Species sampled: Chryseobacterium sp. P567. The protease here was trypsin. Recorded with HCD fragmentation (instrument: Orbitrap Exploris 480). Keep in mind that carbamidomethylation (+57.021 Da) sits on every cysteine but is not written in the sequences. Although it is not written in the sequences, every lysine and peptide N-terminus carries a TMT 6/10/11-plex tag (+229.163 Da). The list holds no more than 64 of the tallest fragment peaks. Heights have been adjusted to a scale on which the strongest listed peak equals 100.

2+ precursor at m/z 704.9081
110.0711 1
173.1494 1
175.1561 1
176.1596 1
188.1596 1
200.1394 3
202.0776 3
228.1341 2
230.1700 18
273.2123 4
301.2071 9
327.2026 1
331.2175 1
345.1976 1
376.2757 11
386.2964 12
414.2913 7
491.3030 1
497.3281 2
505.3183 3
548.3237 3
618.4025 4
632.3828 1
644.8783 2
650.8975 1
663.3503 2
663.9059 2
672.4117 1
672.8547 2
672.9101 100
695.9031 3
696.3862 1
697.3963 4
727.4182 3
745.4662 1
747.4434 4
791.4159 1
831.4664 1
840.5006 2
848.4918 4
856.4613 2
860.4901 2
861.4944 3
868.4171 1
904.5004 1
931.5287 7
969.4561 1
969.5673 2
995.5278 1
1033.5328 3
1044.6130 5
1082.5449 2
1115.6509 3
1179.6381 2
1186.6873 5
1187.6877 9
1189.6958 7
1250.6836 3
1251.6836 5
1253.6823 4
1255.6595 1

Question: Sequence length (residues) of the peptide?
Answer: Number of residues: 8.

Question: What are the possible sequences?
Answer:
#1 AIM[Oxidation]TELEK	99%

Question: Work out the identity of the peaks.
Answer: 376.2757 y1; 505.3183 y2; 618.4025 y3; 747.4434 y4; 848.4918 y5; 995.5278 y6; 301.2071 b1; 414.2913 b2; 791.4159 b5; 904.5004 b6; 831.4664 y5-NH3; 931.5287 y6-CH4SO; 1044.6130 y7-CH4SO; 497.3281 b3-CH4SO; 727.4182 b5-CH4SO; 840.5006 b6-CH4SO; 273.2123 a1; 386.2964 a2; 672.9101 precursor-CH4SO^2+; 695.9031 precursor-H2O^2+; 230.1700 cleaved tag

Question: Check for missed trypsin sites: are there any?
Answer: No, none.

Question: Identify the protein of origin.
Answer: ATP-dependent Clp protease ATP-binding subunit (EG352_15105, A0AAD1DXE3, Chryseobacterium indologenes), residues 285 to 292 (shared; other genes: 4).

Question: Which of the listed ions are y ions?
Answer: y1, y2, y3, y4, y5 and y6.